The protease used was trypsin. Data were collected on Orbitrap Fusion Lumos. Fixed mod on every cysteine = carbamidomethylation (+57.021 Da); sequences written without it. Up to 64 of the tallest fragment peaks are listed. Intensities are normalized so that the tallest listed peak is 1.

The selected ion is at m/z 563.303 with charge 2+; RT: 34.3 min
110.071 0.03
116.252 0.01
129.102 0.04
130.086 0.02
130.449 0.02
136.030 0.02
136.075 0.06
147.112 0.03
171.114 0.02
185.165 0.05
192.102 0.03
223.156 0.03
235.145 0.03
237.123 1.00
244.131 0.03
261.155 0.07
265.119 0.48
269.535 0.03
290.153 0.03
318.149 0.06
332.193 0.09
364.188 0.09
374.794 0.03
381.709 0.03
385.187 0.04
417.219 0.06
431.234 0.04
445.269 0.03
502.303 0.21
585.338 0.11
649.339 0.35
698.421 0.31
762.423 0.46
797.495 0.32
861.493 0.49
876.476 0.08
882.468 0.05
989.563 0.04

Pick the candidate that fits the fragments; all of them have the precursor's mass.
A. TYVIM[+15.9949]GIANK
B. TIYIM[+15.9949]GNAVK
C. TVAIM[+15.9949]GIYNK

TYVIM[+15.9949]GIANK, option A. Matched ions (b and y): 11 for A, 1 for B and 2 for C.

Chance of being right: 0.99
Assignments: y1-H2O 129.102; y1-NH3 130.086; immonium Y 136.075; y1 147.112; int(GI) 171.114; a2 237.123; y2-NH3 244.131; y2 261.155; b2 265.119; int(IM[+15.9949]G) 318.149; y3 332.193; b3 364.188; y7 2+ 381.709; int(VIM[+15.9949]G) 417.219; int(IM[+15.9949]GI) 431.234; y4 445.269; y5 502.303; y6-CH4SO 585.338; y6 649.339; y7-CH4SO 698.421; y7 762.423; y8-CH4SO 797.495; y8 861.493